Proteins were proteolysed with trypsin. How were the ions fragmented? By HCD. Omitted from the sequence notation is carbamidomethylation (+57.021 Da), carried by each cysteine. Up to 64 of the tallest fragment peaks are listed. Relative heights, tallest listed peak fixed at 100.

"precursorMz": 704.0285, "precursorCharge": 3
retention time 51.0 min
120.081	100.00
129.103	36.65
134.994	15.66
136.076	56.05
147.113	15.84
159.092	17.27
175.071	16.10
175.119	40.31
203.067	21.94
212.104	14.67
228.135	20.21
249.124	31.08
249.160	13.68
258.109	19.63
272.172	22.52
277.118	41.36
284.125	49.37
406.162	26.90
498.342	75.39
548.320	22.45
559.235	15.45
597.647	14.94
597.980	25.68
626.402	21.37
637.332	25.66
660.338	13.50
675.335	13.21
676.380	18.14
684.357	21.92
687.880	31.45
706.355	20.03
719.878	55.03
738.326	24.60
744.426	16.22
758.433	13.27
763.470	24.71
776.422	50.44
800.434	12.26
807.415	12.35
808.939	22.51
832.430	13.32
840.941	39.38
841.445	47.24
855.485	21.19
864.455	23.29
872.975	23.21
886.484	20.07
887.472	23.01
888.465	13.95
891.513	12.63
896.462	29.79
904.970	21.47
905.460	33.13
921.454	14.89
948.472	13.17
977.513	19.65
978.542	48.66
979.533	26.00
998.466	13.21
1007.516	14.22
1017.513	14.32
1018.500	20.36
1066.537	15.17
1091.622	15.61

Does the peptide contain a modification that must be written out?
Yes; oxidation on M9.

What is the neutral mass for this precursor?
2109.064 Da, the result of (m/z minus 1.00728) times 3.

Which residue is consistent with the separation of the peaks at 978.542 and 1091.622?
Gap: 113.080 | Match: leucine or isoleucine (L/I) | Residue mass: 113.084

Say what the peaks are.
175.12: y_1 +R
498.34: y_4 +PII
626.40: y_5 +Q
763.47: y_6 +H
891.51: y_7 +Q
978.54: y_8 +S
1091.62: y_9 +L
684.36: y_11^2+ +EM(ox)
719.88: y_12^2+ +A
776.42: y_13^2+ +I
840.94: y_14^2+ +E
904.97: y_15^2+ +Q
203.07: b_2 +DS
559.24: b_5 +VQE
687.88: y_12-CH4SO^2+
744.43: y_13-CH4SO^2+
808.94: y_14-CH4SO^2+
832.43: y_14-NH3^2+
872.98: y_15-CH4SO^2+
896.46: y_15-NH3^2+
284.13: b_3-H2O
175.07: a_2
841.45: y_14^2+ M+1

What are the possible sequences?
DSVQEIAEM(ox)LSQHQPIIR
Chance of being right: 0.99

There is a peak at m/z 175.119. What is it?
m/z 175.119 = y_1; the last residue (R), charge 1+.